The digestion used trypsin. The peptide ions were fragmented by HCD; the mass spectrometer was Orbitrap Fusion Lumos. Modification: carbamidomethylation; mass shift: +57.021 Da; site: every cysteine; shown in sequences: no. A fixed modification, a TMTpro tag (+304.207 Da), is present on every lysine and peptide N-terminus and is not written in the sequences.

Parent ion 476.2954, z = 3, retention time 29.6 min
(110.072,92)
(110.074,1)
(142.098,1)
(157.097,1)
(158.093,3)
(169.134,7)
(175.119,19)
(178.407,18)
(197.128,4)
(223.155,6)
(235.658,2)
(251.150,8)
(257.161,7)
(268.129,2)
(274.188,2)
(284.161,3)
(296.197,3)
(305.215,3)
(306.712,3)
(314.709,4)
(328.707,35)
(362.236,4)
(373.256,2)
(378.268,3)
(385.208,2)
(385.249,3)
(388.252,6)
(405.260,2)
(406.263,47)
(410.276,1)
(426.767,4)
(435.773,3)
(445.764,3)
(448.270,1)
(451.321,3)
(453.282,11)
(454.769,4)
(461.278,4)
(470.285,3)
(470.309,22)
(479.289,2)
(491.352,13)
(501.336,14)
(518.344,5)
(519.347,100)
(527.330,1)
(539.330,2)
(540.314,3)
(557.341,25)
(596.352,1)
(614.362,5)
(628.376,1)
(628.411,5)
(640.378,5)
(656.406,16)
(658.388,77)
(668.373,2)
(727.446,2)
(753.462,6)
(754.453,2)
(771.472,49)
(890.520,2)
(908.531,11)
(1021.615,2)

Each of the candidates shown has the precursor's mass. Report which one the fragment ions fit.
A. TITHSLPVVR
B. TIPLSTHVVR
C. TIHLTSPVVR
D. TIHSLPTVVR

Answer: C, TIHLTSPVVR. Tally of matched b and y ions: 11 for A, 8 for B, 18 for C and 11 for D.

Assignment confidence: 99%
Peaks accounted for: y1 at 175.12, y2 at 274.19, y3 at 373.26, y4 at 470.31, y4^2 at 235.66, y5 at 557.34, y6 at 658.39, y7 at 771.47, y8 at 908.53, y8^2 at 454.77, y9 at 1021.62, b1 at 406.26, b2 at 519.35, b3 at 656.41, b3^2 at 328.71, b4^2 at 385.25, b5^2 at 435.77, b6^2 at 479.29, y1-NH3 at 158.09, y2-NH3 at 257.16, y4-NH3 at 453.28, y5-H2O at 539.33, y5-NH3 at 540.31, y6-H2O at 640.38, y7-H2O at 753.46, y7-NH3 at 754.45, y8-H2O at 890.52, y8-H2O^2 at 445.76, b2-H2O at 501.34, b5-H2O^2 at 426.77, a1 at 378.27, a2 at 491.35, a3 at 628.41, internal PV-CO at 169.13, internal PV at 197.13, internal IH-CO at 223.16, internal IH at 251.15, internal SPV at 284.16, internal PVV at 296.20, internal TSPV at 385.21, imm H at 110.07, whole tag at 305.22